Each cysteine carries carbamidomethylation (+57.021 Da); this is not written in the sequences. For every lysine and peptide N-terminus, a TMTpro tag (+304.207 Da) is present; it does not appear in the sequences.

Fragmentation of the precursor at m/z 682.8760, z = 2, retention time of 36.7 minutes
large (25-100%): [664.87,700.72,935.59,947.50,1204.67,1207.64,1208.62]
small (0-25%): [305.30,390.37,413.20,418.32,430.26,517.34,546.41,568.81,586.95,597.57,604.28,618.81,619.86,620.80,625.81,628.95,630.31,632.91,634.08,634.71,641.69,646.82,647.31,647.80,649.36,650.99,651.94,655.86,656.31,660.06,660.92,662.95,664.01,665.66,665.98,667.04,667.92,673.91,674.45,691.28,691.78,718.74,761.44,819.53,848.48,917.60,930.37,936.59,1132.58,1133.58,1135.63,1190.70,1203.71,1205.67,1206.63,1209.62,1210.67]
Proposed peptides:
1. IQQSSSPGTR 99%
PTMs: only the fixed ones
Chemical formula: C50[13C]7H98N16[15N]2O20
Calculated monoisotopic mass: 1363.7380 Da
Precursor error: -0.4 ppm
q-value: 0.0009
Protein: FAD-binding domain-containing protein (KY5_0682c, A0A291Q1T5)
Species: Streptomyces formicae
Precursor neutral mass: 1363.737 Da
Peak annotations: 390.37 (a1), 413.20 (y4-NH3), 418.32 (b1), 430.26 (y4), 517.34 (y5), 546.41 (b2), 604.28 (y6), 673.91 (precursor-H2O 2+), 674.45 (b3), 691.28 (y7), 761.44 (b4), 819.53 (y8), 848.48 (b5), 917.60 (b6-H2O), 930.37 (y9-NH3), 935.59 (b6), 936.59 (b6 isotope), 947.50 (y9), 1190.70 (b9)

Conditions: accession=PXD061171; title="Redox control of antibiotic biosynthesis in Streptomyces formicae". This one is from Streptomyces formicae. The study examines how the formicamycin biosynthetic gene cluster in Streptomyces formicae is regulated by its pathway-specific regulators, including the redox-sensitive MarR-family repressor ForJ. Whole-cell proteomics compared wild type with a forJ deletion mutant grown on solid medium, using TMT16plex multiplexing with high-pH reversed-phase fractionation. Sample conditions: material: whole-cell biomass; medium: SFM agar; time: 5 days growth. Peptides were produced with trypsin as the protease. Acquired on Orbitrap Eclipse with CID. The fragment scans are low resolution (about ±0.5 m/z).